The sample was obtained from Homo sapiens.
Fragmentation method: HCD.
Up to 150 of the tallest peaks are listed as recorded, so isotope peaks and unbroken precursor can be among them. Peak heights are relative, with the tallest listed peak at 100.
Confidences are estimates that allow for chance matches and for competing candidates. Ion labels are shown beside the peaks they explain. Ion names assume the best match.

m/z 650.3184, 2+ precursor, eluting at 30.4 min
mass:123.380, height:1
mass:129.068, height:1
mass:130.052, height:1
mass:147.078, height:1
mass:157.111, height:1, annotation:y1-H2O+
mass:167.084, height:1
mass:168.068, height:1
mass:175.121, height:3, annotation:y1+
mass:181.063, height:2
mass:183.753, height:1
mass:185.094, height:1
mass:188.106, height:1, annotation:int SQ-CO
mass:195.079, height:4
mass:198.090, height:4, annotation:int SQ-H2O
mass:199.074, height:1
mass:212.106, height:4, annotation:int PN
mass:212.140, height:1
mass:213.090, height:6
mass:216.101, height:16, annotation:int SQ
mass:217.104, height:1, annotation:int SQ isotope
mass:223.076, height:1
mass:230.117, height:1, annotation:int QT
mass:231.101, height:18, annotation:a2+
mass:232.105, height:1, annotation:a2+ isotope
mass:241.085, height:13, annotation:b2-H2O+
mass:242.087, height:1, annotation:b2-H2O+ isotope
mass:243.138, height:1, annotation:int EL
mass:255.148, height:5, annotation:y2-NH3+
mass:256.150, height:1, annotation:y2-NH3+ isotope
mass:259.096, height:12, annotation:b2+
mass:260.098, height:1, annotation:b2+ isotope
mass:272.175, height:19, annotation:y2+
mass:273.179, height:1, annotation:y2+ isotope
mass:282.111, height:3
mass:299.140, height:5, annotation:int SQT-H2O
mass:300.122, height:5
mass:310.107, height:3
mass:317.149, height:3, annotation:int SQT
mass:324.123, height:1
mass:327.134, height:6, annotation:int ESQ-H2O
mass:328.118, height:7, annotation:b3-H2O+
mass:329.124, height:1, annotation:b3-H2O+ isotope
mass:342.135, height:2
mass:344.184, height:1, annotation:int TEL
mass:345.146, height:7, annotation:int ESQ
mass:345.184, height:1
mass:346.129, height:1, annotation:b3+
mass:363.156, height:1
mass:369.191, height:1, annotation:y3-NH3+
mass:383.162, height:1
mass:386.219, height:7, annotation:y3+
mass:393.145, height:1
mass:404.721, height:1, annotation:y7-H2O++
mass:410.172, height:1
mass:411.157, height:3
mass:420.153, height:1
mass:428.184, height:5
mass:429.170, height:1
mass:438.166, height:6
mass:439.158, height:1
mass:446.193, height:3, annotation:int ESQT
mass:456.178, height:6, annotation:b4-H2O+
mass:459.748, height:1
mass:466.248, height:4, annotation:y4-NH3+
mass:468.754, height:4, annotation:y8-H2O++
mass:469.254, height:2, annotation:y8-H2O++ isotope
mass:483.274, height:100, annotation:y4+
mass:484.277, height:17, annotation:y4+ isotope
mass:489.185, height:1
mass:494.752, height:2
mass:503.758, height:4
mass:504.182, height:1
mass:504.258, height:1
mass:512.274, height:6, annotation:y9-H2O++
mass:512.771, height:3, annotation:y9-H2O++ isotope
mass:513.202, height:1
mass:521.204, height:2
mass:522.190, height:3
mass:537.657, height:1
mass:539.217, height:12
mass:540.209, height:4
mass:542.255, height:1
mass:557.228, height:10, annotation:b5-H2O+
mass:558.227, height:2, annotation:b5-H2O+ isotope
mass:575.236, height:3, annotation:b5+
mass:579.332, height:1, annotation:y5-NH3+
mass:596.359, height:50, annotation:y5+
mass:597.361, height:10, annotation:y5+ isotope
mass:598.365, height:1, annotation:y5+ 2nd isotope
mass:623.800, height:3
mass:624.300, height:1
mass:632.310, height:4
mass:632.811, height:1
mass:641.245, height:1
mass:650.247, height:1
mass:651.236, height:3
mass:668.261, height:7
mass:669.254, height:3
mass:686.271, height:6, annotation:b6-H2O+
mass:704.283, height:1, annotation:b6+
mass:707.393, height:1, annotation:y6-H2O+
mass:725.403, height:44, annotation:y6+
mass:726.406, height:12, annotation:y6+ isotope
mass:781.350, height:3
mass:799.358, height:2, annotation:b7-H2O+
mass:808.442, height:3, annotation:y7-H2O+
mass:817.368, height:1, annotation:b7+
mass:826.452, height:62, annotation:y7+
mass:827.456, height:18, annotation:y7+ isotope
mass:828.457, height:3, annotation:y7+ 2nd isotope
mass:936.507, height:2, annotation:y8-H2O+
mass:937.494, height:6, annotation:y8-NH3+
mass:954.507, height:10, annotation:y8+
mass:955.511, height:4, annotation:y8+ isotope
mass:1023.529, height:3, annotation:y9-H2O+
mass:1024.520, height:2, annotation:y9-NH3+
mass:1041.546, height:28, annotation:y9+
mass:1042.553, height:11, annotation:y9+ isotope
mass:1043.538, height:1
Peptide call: Q(deam)ESQTELPNPR 0.99
PTMs: deamidation on Q1
Molecular formula: C53H86N16O22
Error: +9.2 ppm
Intensity explained: 83%
Bonds covered: 9 of 10
Protein match: Lithostathine-1-beta (REG1B, P48304)
Residues: 23-33